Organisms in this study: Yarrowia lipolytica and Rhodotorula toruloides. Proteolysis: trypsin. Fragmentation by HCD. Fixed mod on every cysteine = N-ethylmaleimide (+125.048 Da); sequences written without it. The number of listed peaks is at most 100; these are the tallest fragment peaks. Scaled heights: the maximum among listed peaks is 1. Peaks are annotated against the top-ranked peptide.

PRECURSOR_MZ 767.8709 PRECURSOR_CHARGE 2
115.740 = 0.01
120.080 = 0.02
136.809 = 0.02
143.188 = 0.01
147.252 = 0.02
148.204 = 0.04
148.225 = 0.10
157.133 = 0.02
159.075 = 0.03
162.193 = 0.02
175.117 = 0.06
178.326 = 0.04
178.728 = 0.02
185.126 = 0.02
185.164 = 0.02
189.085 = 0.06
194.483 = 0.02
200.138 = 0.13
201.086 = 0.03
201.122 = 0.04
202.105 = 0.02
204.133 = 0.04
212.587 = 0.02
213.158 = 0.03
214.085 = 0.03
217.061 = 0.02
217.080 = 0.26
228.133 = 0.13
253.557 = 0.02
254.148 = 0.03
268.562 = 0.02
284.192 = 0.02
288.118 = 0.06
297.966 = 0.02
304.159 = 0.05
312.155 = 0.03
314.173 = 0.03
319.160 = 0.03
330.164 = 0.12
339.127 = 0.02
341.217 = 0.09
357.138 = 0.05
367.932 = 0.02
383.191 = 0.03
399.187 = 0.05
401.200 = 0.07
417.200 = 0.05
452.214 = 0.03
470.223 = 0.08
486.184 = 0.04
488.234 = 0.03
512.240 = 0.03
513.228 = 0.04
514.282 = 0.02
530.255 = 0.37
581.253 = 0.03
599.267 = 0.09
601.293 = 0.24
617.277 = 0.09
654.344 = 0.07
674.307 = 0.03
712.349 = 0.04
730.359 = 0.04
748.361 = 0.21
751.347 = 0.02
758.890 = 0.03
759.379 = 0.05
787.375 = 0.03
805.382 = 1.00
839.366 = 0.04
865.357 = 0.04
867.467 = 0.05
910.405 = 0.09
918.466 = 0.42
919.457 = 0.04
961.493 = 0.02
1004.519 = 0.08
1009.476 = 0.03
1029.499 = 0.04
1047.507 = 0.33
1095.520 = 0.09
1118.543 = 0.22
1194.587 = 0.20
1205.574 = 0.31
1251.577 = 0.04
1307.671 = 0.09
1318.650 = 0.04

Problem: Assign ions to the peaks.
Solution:
m/z 805.382: y7
m/z 918.466: y8
m/z 530.255: y4
m/z 1047.507: y9
m/z 1205.574: y11
m/z 217.080: b2
m/z 601.293: y5
m/z 1118.543: y10
m/z 748.361: y6
m/z 330.164: b3
m/z 617.277: b6
m/z 599.267: b6-H2O
m/z 470.223: b5-H2O
m/z 401.200: internal-ELSA
m/z 288.118: internal-SAE
m/z 189.085: a2
m/z 175.117: y1
m/z 304.159: y2
m/z 399.187: b4-H2O
m/z 417.200: b4
m/z 1318.650: y12
m/z 730.359: b7
m/z 513.228: y4-NH3
m/z 1029.499: y9-H2O
m/z 712.349: b7-H2O
m/z 201.122: internal-LS
m/z 159.075: internal-SA
m/z 512.240: y4-H2O
m/z 314.173: internal-AEL
m/z 787.375: b8
m/z 201.086: internal-AE
m/z 488.234: b5
m/z 312.155: b3-H2O
m/z 120.080: immonium F

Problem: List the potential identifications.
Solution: SELSAELGFAPEER, 0.99
Probably co-isolated: NLIVCGHVLAADGK [z=2] - y2 204.133, b2 228.133, y3 319.160, b3 341.217, y9 867.467, b8 961.493, y10 1095.520, y11 1194.587, y12 1307.671